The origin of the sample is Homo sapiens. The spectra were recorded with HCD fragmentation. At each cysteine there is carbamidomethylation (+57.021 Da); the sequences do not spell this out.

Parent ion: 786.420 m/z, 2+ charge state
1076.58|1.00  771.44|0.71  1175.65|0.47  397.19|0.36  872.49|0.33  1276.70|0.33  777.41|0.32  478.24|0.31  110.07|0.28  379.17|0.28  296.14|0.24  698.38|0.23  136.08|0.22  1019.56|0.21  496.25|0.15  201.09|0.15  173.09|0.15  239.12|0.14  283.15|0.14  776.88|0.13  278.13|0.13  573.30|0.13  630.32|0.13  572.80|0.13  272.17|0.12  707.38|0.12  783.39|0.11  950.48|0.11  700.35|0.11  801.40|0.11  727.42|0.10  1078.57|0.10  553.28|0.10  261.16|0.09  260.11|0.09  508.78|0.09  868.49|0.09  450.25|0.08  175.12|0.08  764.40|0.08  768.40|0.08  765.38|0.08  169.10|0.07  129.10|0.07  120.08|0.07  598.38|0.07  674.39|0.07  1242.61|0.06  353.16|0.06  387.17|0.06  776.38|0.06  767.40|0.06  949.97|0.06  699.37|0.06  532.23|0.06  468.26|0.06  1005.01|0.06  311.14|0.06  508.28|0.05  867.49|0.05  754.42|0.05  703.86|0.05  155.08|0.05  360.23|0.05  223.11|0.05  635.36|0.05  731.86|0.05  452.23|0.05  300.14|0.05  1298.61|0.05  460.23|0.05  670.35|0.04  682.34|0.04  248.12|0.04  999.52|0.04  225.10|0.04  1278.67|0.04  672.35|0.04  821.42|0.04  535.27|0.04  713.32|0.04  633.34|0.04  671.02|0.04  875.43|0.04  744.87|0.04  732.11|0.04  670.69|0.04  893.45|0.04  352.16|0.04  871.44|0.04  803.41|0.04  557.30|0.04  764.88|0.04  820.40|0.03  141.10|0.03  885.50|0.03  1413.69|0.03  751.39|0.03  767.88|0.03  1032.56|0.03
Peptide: ASHTVGFTPPTSLTR
Estimated confidence: firm, 99%
Modifications: none
Chemical formula: C69H110N20O22
Bond coverage: 9 of 14
Organism: Homo sapiens
Measured neutral mass: 1570.825 Da
Identified fragments: 110.07 = Imm-H | 120.08 = Imm-F | 175.12 = y1 | 225.10 = internal-SH | 239.12 = internal-HT | 278.13 = b3-18 | 296.14 = b3 | 379.17 = b4-18 | 397.19 = b4 | 468.26 = a5 | 478.24 = b5-18 | 496.25 = b5 | 535.27 = b6-18 | 553.28 = b6 | 672.35 = a7 | 674.39 = y6 | 682.34 = b7-18 | 698.38 = y13-18^2+ | 700.35 = b7 | 707.38 = y13^2+ | 754.42 = y7-17 | 771.44 = y7 | 777.41 = parent-18^2+ | 783.39 = b8-18 | 801.40 = b8 | 872.49 = y8 | 1019.56 = y9 | 1076.58 = y10 | 1175.65 = y11 | 1276.70 = y12